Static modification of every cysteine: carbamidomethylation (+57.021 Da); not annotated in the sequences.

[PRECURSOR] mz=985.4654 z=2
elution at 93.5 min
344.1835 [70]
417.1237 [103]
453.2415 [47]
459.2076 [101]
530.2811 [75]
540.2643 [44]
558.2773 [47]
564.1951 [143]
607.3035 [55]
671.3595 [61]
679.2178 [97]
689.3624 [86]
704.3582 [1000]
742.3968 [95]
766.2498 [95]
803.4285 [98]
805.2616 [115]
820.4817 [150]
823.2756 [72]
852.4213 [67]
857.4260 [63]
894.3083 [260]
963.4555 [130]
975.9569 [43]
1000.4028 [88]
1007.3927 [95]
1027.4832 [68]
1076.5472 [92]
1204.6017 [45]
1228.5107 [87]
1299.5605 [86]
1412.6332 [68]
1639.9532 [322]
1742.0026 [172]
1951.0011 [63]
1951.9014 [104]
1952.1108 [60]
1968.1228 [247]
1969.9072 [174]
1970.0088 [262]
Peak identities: 1000.4028 y8; 1228.5107 y10; 1299.5605 y11; 1412.6332 y12; 344.1835 b3; 459.2076 b4; 558.2773 b5; 671.3595 b6; 742.3968 b7; 857.4260 b8; 540.2643 b5-H2O; 530.2811 a5; 1969.9072 p
Proposed peptide: TLEDVLADLDNFNYGDR
Probability: 90%
Elemental formula: C85H128N22O32 | Theoretical neutral mass: 1968.9065 Da | Mass error: +4.9 ppm | Share of listed intensity explained: 21% | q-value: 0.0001

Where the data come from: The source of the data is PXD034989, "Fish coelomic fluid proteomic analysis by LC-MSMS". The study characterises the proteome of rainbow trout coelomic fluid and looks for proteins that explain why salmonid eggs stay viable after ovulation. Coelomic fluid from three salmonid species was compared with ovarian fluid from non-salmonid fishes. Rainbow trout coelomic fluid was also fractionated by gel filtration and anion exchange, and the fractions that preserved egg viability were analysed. The protease here was trypsin. Measured on timsTOF Pro.